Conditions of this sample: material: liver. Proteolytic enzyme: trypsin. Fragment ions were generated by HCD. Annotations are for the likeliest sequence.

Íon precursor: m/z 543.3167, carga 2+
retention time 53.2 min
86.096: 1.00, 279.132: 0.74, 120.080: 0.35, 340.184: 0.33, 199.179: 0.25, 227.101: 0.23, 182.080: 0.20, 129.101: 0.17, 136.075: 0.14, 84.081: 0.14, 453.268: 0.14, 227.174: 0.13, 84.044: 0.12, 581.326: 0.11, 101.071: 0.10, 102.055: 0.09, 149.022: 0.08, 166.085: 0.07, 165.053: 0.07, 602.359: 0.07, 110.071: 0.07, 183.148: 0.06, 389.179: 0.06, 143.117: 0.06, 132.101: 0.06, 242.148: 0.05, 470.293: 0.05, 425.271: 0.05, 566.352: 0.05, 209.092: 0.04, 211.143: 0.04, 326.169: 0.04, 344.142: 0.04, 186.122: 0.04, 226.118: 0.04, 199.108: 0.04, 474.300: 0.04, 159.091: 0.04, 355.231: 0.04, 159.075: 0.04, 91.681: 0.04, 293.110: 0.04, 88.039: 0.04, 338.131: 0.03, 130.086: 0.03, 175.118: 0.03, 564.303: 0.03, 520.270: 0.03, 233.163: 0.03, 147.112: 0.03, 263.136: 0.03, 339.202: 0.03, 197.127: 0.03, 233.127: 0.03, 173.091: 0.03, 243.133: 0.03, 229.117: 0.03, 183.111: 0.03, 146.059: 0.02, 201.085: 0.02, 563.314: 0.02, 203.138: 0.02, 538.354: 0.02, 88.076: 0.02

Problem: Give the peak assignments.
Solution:
182.080	y1+
279.132	y2+
520.270	y4+
227.174	b2+
453.268	b4+
566.352	b5+
389.179	y3-H2O+
199.179	a2+
425.271	a4+
538.354	a5+
183.148	internal LP-CO
199.108	internal PE-CO
209.092	internal PE-H2O
211.143	internal LP
226.118	internal QP
227.101	internal PE
242.148	internal LQ
243.133	internal EL
339.202	internal LQP
340.184	internal LPE
355.231	internal LLQ
581.326	internal PELLQ
84.044	immonium E-H2O
86.096	immonium L/I
101.071	immonium Q
102.055	immonium E
136.075	immonium Y

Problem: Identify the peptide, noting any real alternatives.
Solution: LLPELLQPY - very high, 98%

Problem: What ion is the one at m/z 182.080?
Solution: Identity of m/z 182.080: y1+ - the last residue (Y), charge 1+.